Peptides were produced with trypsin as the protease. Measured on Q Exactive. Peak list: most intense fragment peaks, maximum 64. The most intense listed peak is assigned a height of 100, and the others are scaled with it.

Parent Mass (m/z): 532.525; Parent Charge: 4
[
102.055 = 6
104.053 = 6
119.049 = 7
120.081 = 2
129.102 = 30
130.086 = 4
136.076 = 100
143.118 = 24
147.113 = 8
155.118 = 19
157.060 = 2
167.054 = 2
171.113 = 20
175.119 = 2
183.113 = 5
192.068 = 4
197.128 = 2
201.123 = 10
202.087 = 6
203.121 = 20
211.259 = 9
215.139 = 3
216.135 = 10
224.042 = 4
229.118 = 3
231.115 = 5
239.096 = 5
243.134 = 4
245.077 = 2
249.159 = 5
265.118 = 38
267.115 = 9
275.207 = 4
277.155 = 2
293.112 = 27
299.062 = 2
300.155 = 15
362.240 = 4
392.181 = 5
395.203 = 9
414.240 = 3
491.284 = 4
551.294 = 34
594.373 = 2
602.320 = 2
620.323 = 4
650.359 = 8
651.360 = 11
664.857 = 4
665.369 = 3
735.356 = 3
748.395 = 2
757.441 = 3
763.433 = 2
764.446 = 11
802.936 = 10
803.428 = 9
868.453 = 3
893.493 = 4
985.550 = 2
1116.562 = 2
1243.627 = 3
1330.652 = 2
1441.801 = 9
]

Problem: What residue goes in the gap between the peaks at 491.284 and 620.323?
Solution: That is a gap of 129.039, so it matches glutamate (E) (residue mass 129.043).

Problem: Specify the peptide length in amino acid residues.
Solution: 17 residues in total.

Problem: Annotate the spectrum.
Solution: 147.113 is y1+ +K, 275.207 is y2+ +K, 362.240 is y3+ +S, 491.284 is y4+ +E, 620.323 is y5+ +E, 735.356 is y6+ +D, 664.857 is y11++, 1441.801 is y12+ +I, 802.936 is y13++ +Y, 868.453 is y14++ +M, 293.112 is b2+ +YE, 392.181 is b3+ +V, 129.102 is y1-H2O+, 130.086 is y1-NH3+, 602.320 is y5-H2O+, 265.118 is a2+, 201.123 is internal EV-CO, 203.121 is internal VM-CO, 216.135 is internal SK, 229.118 is internal EV, 231.115 is internal VM, 245.077 is internal DE, 249.159 is internal YI-CO, 277.155 is internal YI, 102.055 is immonium E, 104.053 is immonium M, 136.076 is immonium Y

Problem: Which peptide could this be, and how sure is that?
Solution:
  YEVMYIIRPNIDEESKK: 99%

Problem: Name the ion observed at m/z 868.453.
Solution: The identity of the m/z 868.453 peak is y14++: the last 14 residues (MYIIRPNIDEESKK), charge 2+.